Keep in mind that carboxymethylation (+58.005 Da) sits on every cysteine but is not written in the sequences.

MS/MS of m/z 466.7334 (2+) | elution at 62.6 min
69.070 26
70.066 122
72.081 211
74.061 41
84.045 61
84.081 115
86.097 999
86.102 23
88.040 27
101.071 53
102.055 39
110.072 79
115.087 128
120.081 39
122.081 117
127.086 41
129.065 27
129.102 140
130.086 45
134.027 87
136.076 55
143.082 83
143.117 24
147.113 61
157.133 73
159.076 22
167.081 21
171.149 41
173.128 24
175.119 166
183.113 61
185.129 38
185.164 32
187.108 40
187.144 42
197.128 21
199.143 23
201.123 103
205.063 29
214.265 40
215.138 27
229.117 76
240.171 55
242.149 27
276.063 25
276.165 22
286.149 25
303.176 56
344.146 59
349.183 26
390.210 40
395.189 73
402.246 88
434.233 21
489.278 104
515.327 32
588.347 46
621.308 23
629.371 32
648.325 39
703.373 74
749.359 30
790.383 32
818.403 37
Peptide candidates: {"AACNLVQR": 0.99}
Formula: C37H65N13O13S; Precursor error: -2.5 ppm; Bond coverage: 6 of 7; Precursor neutral mass: 931.452 Da
Assignments: y1 at 175.119, y2 at 303.176, y3 at 402.246, y4 at 515.327, y5 at 629.371, y6 at 790.383, b2 at 143.082, y2-NH3 at 286.149, a2 at 115.087, internal CN at 276.063, immonium V at 72.081, immonium Q-NH3 at 84.045, immonium L/I at 86.097, immonium Q at 101.071
Further peaks fit a co-eluting peptide: IDDVVNTR (2+), giving b2 at 229.117, y2 at 276.165, b3 at 344.146, y3 at 390.210, y4 at 489.278, y5 at 588.347, y6 at 703.373, y7 at 818.403

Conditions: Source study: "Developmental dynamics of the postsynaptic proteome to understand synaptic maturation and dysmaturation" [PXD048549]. Organisms in this study: Callithrix jacchus and Mus musculus. Recorded for this sample: health: normal; time: adult; extract: postsynaptic density fraction. Proteins were subjected to digestion with trypsin. MS instrument: Q Exactive HF-X | fragmentation: HCD.